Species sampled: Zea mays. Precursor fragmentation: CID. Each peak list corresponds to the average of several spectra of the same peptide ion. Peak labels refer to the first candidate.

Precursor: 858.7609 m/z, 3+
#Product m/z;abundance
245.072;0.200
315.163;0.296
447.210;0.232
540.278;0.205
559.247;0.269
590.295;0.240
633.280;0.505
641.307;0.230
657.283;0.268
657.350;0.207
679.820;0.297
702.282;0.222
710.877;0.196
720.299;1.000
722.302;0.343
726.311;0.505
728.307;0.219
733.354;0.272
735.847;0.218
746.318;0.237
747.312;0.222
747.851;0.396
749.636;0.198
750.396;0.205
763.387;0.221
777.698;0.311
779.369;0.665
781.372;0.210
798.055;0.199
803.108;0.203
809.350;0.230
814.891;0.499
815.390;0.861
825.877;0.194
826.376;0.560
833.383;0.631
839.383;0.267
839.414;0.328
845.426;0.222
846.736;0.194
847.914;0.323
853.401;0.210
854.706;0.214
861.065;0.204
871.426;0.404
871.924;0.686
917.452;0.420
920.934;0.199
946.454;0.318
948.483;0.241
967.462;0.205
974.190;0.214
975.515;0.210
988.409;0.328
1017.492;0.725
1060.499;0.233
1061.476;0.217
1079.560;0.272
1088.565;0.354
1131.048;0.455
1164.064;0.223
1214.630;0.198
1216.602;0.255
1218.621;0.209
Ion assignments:
  720.299 y(7)
  815.390 y(8)-18
  1017.492 y(10)
  833.383 y(8)
  826.376 b(8)
  633.280 y(6)
  1088.565 y(11)
  839.414 y(17)(2+)
  946.454 y(9)
  315.163 b(3)
  559.247 y(5)-17
  1216.602 y(12)
  1060.499 b(10)
  447.210 y(4)
  809.350 b(8)-17
  702.282 y(7)-18
Ranking: {"SINPDEAVAYGAAVQAAILSGEGN[Deamidated]QK": "medium, 65%", "SINPDEAVAYGAAVQAAILSGEGNQ[Deamidated]K": "very low, 25%"}
The peaks do not settle the modification site.